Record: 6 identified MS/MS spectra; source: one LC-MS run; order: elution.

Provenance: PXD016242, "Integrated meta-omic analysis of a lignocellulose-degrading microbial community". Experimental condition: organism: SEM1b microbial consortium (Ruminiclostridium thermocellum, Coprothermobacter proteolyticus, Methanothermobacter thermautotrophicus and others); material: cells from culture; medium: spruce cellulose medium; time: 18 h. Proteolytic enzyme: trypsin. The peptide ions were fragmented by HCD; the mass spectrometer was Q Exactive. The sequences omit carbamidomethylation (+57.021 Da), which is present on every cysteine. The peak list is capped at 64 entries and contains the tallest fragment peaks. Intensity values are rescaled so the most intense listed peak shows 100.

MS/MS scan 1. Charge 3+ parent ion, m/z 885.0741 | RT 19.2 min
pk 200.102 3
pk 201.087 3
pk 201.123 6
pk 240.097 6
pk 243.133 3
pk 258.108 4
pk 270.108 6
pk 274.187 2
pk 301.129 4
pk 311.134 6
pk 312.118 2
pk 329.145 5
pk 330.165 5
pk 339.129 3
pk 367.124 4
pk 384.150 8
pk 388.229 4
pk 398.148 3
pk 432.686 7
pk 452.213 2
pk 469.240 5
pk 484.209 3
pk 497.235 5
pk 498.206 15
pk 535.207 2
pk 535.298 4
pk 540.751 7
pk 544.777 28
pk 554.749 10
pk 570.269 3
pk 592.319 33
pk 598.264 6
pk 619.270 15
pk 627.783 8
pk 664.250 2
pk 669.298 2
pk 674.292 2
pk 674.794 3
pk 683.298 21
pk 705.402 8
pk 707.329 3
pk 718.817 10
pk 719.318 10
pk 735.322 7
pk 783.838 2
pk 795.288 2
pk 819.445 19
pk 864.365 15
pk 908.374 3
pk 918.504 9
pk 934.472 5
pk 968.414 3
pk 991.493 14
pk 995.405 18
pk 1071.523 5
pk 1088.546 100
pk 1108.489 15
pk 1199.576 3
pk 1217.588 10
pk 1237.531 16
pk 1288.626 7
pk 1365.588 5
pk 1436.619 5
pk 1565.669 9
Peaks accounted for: 274.187 y2 +VR; 388.229 y3 +N; 535.298 y4 +F; 592.319 y5 +G; 705.402 y6 +I; 819.445 y7 +N; 934.472 y8 +D; 991.493 y9 +G; 1088.546 y10 +P; 544.777 y10²⁺; 1217.588 y11 +E; 1288.626 y12 +A; 201.123 b2 +SI; 330.165 b3 +E; 598.264 b5 +MH; 735.322 b6 +H; 864.365 b7 +E; 432.686 b7²⁺; 995.405 b8 +M; 498.206 b8²⁺; 1108.489 b9 +I; 554.749 b9²⁺; 1237.531 b10 +E; 619.270 b10²⁺; 1365.588 b11 +Q; 683.298 b11²⁺; 1436.619 b12 +A; 718.817 b12²⁺; 1565.669 b13 +E; 1071.523 y10-NH3; 1199.576 y11-H2O; 674.292 b11-H2O²⁺; 570.269 a5; 707.329 a6; 200.102 int QA; 201.087 int AE; 240.097 int EQ-H2O; 243.133 int IE; 258.108 int EQ; 270.108 int PGD; 311.134 int EQA-H2O; 329.145 int EQA; 384.150 int PGDN; 398.148 int EMH; 497.235 int PGDNI; 535.207 int EMHH; 674.794 b11-H2O²⁺ 13C; 719.318 b12²⁺ 13C
First choice: SIEMHHEMIEQAEPGDNIGFNVR (0.99)

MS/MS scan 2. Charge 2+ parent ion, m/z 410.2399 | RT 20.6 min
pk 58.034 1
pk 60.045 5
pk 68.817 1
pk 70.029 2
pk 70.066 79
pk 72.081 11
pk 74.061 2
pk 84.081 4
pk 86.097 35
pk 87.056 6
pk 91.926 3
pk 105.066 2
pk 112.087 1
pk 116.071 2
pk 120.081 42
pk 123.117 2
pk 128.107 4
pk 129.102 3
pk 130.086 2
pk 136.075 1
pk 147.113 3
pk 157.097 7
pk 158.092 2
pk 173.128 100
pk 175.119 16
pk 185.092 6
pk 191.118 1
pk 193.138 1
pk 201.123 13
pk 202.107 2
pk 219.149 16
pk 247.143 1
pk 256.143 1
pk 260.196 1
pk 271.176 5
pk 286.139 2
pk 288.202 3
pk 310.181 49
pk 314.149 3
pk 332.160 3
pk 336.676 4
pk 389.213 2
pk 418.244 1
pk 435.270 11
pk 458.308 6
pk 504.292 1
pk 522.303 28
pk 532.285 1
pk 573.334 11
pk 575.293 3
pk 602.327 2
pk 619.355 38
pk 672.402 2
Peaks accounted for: 175.119 y1 +R; 288.202 y2 +L; 458.308 y4 +GL; 573.334 y5 +D; 672.402 y6 +V; 247.143 b2 +FV; 158.092 y1-NH3; 271.176 y2-NH3; 219.149 a2; 286.139 int DGL; 72.081 immonium V; 86.097 immonium L/I; 112.087 immonium R-NH3; 120.081 immonium F
First choice: FVDGLLR (0.98)

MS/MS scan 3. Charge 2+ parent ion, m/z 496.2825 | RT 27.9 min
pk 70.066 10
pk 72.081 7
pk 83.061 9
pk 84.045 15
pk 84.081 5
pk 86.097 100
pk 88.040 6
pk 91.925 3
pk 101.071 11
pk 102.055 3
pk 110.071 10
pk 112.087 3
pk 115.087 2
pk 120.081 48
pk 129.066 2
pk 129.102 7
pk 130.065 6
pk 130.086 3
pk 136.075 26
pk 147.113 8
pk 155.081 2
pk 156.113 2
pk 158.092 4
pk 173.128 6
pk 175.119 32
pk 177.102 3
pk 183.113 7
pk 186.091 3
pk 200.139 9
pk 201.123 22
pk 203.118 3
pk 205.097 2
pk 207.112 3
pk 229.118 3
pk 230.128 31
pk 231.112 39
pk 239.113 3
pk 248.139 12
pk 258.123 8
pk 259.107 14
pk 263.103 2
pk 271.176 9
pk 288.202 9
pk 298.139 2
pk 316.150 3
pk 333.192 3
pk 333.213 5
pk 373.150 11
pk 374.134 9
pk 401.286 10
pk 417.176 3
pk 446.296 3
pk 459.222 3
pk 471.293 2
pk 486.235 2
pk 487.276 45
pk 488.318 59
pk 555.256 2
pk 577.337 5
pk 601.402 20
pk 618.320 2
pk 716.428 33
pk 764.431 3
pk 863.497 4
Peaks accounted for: 175.119 y1 +R; 288.202 y2 +I; 401.286 y3 +L; 488.318 y4 +S; 601.402 y5 +I; 716.428 y6 +D; 863.497 y7 +F; 158.092 y1-NH3; 271.176 y2-NH3; 471.293 y4-NH3; 258.123 b2-H2O; 259.107 b2-NH3; 373.150 b3-H2O; 374.134 b3-NH3; 486.235 b4-H2O; 101.071 a1; 248.139 a2; 487.276 precursor-H2O²⁺; 173.128 int IS-CO; 183.113 int IS-H2O; 201.123 int IS; 229.118 int DI; 263.103 int FD; 298.139 int DIS-H2O; 316.150 int DIS; 84.045 immonium Q-NH3; 86.097 immonium L/I; 88.040 immonium D; 112.087 immonium R-NH3; 120.081 immonium F
First choice: QFDISLIR (0.99)

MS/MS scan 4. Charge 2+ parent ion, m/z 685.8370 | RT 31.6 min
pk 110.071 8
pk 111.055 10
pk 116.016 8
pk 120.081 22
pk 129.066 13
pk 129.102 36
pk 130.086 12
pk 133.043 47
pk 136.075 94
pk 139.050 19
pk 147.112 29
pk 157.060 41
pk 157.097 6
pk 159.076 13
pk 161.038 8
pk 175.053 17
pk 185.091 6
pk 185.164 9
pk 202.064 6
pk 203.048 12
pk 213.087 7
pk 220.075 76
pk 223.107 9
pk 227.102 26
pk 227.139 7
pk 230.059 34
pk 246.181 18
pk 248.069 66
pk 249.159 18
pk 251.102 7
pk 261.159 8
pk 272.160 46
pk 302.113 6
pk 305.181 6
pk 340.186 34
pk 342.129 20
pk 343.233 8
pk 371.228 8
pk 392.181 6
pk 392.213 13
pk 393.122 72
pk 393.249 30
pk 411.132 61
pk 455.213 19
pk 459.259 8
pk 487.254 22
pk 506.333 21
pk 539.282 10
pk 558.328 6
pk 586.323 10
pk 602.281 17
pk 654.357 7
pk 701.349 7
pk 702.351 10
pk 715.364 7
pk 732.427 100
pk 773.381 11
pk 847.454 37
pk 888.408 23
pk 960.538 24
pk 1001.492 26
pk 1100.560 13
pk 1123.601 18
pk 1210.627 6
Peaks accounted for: 147.112 y1 +K; 246.181 y2 +V; 393.249 y3 +F; 506.333 y4 +L; 732.427 y6 +PE; 847.454 y7 +D; 960.538 y8 +I; 1123.601 y9 +Y; 1210.627 y10 +S; 248.069 b2 +CS; 411.132 b3 +Y; 129.102 y1-H2O; 130.086 y1-NH3; 230.059 b2-H2O; 393.122 b3-H2O; 133.043 a1; 220.075 a2; 185.091 int DP-CO; 213.087 int DP; 223.107 int SY-CO; 227.102 int PE; 251.102 int SY; 261.159 int LF; 340.186 int PEL; 342.129 int DPE; 392.181 int YID; 455.213 int IDPE; 487.254 int PELF; 586.323 int PELFV; 120.081 immonium F; 136.075 immonium Y
First choice: CSYIDPELFVK (0.99)
Looks chimeric with: TGLVIDAYFSGTK (2+), giving 159.076 b2; 272.160 b3; 305.181 y3; 371.228 b4; 392.213 y4; 539.282 y5; 773.381 y7; 888.408 y8; 1001.492 y9; 1100.560 y10

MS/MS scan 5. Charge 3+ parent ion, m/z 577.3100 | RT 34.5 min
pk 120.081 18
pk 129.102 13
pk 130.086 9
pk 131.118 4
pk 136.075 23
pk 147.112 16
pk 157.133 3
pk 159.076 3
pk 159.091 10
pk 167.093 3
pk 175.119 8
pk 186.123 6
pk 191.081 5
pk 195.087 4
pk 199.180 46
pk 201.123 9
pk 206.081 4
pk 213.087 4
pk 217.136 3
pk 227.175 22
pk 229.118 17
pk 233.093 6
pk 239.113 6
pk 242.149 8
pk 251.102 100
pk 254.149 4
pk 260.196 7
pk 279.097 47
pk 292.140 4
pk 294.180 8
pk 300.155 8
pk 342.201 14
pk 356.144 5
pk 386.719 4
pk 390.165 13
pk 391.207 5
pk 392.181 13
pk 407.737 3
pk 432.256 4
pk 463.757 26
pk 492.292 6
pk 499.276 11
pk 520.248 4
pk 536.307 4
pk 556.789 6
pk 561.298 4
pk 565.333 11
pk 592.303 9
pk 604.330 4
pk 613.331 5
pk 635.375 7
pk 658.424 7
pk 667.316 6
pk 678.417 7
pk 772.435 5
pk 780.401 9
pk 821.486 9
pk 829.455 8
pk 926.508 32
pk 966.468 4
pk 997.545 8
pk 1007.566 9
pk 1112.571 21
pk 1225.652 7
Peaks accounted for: 147.112 y1 +K; 260.196 y2 +L; 536.307 y4 +EF; 635.375 y5 +V; 772.435 y6 +H; 386.719 y6²⁺; 829.455 y7 +G; 926.508 y8 +P; 463.757 y8²⁺; 997.545 y9 +A; 499.276 y9²⁺; 1112.571 y10 +D; 556.789 y10²⁺; 1225.652 y11 +I; 613.331 y11²⁺; 279.097 b2 +DY; 392.181 b3 +I; 129.102 y1-H2O; 130.086 y1-NH3; 604.330 y11-H2O²⁺; 251.102 a2; 167.093 int GH-CO; 195.087 int GH; 199.180 int II-CO; 201.123 int ID-CO; 227.175 int II; 229.118 int ID; 292.140 int PGH; 300.155 int IDA; 342.201 int IID; 391.207 int PGHV; 520.248 int PGHVE; 667.316 int PGHVEF; 120.081 immonium F; 136.075 immonium Y
First choice: DYIIIDAPGHVEFLK (0.99)

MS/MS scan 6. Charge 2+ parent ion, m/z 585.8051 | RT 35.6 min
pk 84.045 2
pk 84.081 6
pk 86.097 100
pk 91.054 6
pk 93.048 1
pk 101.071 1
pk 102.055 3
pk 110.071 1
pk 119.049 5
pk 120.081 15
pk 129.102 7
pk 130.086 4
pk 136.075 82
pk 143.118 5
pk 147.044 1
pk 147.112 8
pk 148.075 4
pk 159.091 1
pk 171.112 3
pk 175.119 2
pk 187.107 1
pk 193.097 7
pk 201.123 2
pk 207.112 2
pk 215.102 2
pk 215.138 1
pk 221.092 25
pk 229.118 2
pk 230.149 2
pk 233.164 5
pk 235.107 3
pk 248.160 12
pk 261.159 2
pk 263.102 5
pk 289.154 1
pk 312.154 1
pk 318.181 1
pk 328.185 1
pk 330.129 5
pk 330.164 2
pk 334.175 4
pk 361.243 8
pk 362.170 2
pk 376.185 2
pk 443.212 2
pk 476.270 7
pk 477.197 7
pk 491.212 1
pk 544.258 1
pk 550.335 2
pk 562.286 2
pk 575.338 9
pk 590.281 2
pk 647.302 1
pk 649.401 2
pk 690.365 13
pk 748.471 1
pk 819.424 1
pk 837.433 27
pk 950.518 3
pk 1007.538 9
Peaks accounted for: 147.112 y1 +K; 248.160 y2 +T; 361.243 y3 +L; 476.270 y4 +D; 575.338 y5 +V; 690.365 y6 +D; 837.433 y7 +F; 950.518 y8 +I; 1007.538 y9 +G; 221.092 b2 +YG; 334.175 b3 +I; 129.102 y1-H2O; 130.086 y1-NH3; 230.149 y2-H2O; 819.424 y7-H2O; 193.097 a2; 143.118 int GI-CO; 171.112 int GI; 187.107 int DV-CO; 201.123 int DL-CO; 215.102 int DV; 215.138 int LT; 229.118 int DL; 233.164 int IF-CO; 235.107 int FD-CO; 261.159 int IF; 263.102 int FD; 312.154 int DLT-H2O; 318.181 int GIF; 328.185 int VDL; 330.129 int DVD; 330.164 int DLT; 362.170 int FDV; 376.185 int IFD; 443.212 int DVDL; 477.197 int FDVD; 84.081 immonium K-NH3; 86.097 immonium L/I; 120.081 immonium F; 136.075 immonium Y
First choice: YGIFDVDLTK (0.99)